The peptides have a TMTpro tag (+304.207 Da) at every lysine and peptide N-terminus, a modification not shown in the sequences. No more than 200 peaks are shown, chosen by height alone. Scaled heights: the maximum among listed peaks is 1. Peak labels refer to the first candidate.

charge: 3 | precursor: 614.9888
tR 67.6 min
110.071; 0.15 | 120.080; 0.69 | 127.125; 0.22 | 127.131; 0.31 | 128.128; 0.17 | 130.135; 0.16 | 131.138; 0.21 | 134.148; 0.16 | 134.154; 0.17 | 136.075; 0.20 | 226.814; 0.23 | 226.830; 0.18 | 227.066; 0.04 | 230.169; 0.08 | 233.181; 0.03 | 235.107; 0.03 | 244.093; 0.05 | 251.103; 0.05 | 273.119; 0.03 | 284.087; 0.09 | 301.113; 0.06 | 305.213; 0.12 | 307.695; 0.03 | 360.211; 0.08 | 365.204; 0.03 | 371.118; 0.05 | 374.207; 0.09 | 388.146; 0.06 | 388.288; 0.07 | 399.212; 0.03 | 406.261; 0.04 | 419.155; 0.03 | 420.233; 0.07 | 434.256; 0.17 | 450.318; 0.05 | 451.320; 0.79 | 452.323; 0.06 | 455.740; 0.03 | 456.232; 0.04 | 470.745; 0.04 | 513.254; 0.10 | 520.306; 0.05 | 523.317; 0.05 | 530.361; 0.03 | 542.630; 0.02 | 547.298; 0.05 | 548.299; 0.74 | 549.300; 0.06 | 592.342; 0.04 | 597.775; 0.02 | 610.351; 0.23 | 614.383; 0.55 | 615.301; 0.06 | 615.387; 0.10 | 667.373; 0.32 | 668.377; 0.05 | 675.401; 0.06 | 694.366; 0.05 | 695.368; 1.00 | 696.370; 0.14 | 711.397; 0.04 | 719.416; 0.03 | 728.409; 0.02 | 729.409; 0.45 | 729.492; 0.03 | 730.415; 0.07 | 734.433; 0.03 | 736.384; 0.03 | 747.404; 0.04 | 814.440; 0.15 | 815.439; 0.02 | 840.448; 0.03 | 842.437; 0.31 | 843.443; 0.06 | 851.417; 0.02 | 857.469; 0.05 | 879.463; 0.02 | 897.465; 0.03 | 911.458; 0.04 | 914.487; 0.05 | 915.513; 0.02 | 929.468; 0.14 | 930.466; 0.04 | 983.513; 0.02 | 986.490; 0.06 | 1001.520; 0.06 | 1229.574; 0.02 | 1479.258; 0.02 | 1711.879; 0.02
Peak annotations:
451.320 → y1 +K
307.695 → y2++ +Y
729.409 → y3 +D
365.204 → y3++
857.469 → y4 +Q
914.487 → y5 +G
1001.520 → y6 +S
434.256 → b1 +E
548.299 → b2 +N
695.368 → b3 +F
842.437 → b4 +F
929.468 → b5 +S
986.490 → b6 +G
1229.574 → b8 +QD
711.397 → y3-H2O
840.448 → y4-NH3
420.233 → y4-H2O++
897.465 → y5-NH3
983.513 → y6-H2O
911.458 → b5-H2O
406.261 → a1
520.306 → a2
667.373 → a3
814.440 → a4
235.107 → internal-FS
244.093 → internal-QD
273.119 → internal-SGQ
301.113 → internal-GQD
388.146 → internal-SGQD
120.080 → F immonium
136.075 → Y immonium
305.213 → intact tag
127.125 → reporter ion
127.131 → reporter ion
128.128 → reporter ion
130.135 → reporter ion
131.138 → reporter ion
134.148 → reporter ion
134.154 → reporter ion
452.323 → y1 13C
549.300 → b2 13C
668.377 → a3 13C
696.370 → b3 13C
730.415 → y3 13C
815.439 → a4 13C
843.443 → b4 13C
930.466 → b5 13C
Best candidate: ENFFSGQDYK, probability 99%
PTMs: only the fixed ones | Elemental formula: C72[13C]14H125N15[15N]4O25 | Calculated monoisotopic mass: 1841.9445 Da | Mass error: +0.0 ppm | Share of listed intensity explained: 72% | Cleavages seen: 9 of 9 | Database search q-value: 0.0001 | Protein match: TIGR04552 family protein (Bd1843, Q6MM05) | Location: 289-298 | Precursor neutral mass: 1841.945 Da | Order taken from the database: none

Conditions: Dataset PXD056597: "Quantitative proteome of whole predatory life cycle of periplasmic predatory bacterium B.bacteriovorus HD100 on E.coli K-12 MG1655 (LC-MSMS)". In terms of species, the sample is from Bdellovibrio bacteriovorus HD100. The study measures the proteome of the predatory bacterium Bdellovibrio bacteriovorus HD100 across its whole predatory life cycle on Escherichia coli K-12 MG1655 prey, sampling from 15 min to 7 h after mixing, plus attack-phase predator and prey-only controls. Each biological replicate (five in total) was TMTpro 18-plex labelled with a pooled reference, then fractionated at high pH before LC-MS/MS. Sample details: strain: HD100 and K-12 MG1655; material: cell pellet; genotype: wild type; medium: Ca/HEPES buffer. Enzymatic digestion was performed using trypsin. The instrument in this experiment was Orbitrap Fusion Lumos.